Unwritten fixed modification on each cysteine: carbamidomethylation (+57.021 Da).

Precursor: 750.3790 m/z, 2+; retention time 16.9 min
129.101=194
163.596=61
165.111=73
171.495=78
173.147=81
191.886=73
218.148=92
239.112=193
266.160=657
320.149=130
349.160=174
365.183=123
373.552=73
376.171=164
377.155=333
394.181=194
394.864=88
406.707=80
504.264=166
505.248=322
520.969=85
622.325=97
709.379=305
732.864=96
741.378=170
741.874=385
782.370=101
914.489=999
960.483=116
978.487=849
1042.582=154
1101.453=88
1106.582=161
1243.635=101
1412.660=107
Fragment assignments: 218.15 (y2), 365.18 (y3), 782.37 (y8), 978.49 (y10), 1106.58 (y11), 1243.64 (y12), 622.33 (y12^2), 394.18 (b3), 504.26 (b9^2), 129.10 (y1-H2O), 914.49 (y10-CH4SO), 960.48 (y10-H2O), 1042.58 (y11-CH4SO), 239.11 (b2-H2O), 376.17 (b3-H2O), 377.16 (b3-NH3), 505.25 (b4-NH3), 741.38 (prec-H2O^2), 741.87 (prec-NH3^2), 266.16 (HK internal)
Interpretation: QQHKPVTTSGAM(ox)AK
Estimated confidence: 99%
Formula: C62H106N20O21S
Error: -8.5 ppm
Bonds covered: 7 of 13
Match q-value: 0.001
Protein: Cyclohex-1-ene-1-carbonyl-CoA dehydrogenase (Fjoh_1932, A5FIK9)
Order taken from the database: P5-V6, T7-S9, G10-A11, A13-K14

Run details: Organism: Flavobacterium johnsoniae UW101. Conditions of this sample: strain: UW101; material: soluble fraction; extract: SDS-PAGE gel bands, trypsin digest. The digesting enzyme was trypsin. The mass spectrometer used for acquisition was Orbitrap Fusion Lumos.